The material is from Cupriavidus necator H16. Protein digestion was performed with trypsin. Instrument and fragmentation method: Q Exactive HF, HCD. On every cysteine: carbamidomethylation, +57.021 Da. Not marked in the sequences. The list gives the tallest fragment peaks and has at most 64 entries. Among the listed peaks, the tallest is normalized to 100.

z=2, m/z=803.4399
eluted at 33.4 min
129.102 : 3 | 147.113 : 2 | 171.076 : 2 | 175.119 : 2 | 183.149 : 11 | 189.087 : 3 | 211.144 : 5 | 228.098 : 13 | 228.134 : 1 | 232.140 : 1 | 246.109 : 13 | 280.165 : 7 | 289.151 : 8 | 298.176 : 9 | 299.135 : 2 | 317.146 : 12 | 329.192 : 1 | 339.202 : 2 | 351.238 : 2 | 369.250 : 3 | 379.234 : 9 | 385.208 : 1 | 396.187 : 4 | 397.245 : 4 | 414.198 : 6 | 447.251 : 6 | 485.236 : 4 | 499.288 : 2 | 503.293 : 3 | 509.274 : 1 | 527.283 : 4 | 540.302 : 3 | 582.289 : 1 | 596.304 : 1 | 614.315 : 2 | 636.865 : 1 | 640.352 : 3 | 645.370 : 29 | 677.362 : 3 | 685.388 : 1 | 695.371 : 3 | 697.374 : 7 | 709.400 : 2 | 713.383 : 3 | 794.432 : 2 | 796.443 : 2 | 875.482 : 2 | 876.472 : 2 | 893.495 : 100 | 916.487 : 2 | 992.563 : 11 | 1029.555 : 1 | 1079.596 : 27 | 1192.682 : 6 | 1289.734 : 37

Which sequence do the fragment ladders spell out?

The precursor's neutral mass is 1604.865 Da, given m/z 803.4399 and charge 2+.

Reading from the C-terminal end, the y series starts at water plus a proton (19.018):
y1 175.119: +156.101 = R
y2 232.140: +57.021 = G
y ion 503.293: +271.153 = a gap that this step does not resolve
y ion 640.352: +137.059 = H
y ion 697.374: +57.022 = G
y ion 796.443: +99.069 = V
y ion 893.495: +97.052 = P
y ion 992.563: +99.068 = V
y ion 1079.596: +87.033 = S
y ion 1192.682: +113.086 = L/I
y ion 1289.734: +97.052 = P
Remainder from the last y ion to MH+: 316.14 = possibly C(+57.02) + R

Reading from the N-terminal end, the b series starts at a proton (1.007):
b2 189.087: +188.080 = possibly G + M, or S + T
b3 246.109: +57.022 = G
b4 317.146: +71.037 = A
b5 414.198: +97.052 = P
b6 527.283: +113.085 = L/I
b7 614.315: +87.032 = S
b8 713.383: +99.068 = V

These steps get as far as [188.080]GAPLSVPVGH[271.153]GR, leaving the gaps open. Any L could be I.

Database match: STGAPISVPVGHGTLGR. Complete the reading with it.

188.080 = ST (calculated 188.080)
271.153 = GTL (calculated 271.153)
Whole peptide: calculated 1604.863 Da, measured 1604.865.

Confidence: near certain
Peak identities: {"171.076": "b2-H2O", "175.119": "y1", "183.149": "internal PI-CO", "189.087": "b2", "211.144": "internal PI", "228.098": "b3-H2O", "232.140": "y2", "246.109": "b3", "280.165": "internal PIS-H2O", "289.151": "a4", "298.176": "internal PIS", "299.135": "b4-H2O", "317.146": "b4", "339.202": "internal GAPI", "396.187": "b5-H2O", "397.245": "internal PISV", "414.198": "b5", "447.251": "y9++", "499.288": "a6", "503.293": "y5", "509.274": "b6-H2O", "527.283": "b6", "540.302": "y11++", "596.304": "b7-H2O", "614.315": "b7", "640.352": "y6", "645.370": "y13++", "685.388": "a8", "695.371": "b8-H2O", "697.374": "y7", "709.400": "y15++", "713.383": "b8", "794.432": "prec-H2O++", "796.443": "y8", "875.482": "y9-H2O", "876.472": "y9-NH3", "893.495": "y9", "992.563": "y10", "1079.596": "y11", "1192.682": "y12", "1289.734": "y13"}